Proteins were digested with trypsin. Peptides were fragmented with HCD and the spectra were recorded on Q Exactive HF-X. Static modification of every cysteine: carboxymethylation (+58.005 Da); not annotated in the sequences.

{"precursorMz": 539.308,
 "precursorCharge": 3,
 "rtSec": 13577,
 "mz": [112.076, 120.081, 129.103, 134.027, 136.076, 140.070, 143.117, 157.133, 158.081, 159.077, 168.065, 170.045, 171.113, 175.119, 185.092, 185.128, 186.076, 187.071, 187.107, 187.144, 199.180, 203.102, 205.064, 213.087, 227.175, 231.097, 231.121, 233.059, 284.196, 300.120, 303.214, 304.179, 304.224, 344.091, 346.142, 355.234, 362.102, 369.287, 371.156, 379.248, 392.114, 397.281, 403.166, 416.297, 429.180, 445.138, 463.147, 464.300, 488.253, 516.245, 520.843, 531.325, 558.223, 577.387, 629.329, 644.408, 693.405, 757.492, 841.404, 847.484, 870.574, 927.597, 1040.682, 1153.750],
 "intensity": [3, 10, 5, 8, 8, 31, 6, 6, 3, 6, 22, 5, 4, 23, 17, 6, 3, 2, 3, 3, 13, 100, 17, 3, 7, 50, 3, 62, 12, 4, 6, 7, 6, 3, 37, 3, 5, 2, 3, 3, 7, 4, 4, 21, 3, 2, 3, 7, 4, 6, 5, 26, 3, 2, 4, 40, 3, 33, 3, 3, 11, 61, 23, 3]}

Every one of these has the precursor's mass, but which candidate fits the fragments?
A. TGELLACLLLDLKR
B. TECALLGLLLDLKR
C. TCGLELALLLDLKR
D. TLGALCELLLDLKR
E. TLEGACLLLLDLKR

B, that is, TECALLGLLLDLKR. The b and y ions that match come to 9 for A, 18 for B, 8 for C, 8 for D and 8 for E.

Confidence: very high
Fragment assignments: 143.117 -> internal LG-CO, 157.133 -> internal AL-CO, 171.113 -> internal LG, 175.119 -> y1, 185.128 -> internal AL, 199.180 -> internal LL-CO, 203.102 -> a2, 205.064 -> internal CA-CO, 213.087 -> b2-H2O, 227.175 -> internal LL, 231.097 -> b2, 233.059 -> internal CA, 284.196 -> internal LLG, 303.214 -> y2, 344.091 -> internal ECA-H2O, 346.142 -> internal CAL, 355.234 -> internal ALLG, 362.102 -> internal ECA, 379.248 -> y6++, 392.114 -> b3, 397.281 -> internal LLGL, 416.297 -> y3, 445.138 -> b4-H2O, 463.147 -> b4, 464.300 -> y8++, 520.843 -> y9++, 531.325 -> y4, 558.223 -> b5-H2O, 577.387 -> y10++, 644.408 -> y5, 693.405 -> y12++, 757.492 -> y6, 841.404 -> b8-H2O, 870.574 -> y7, 927.597 -> y8, 1040.682 -> y9, 1153.750 -> y10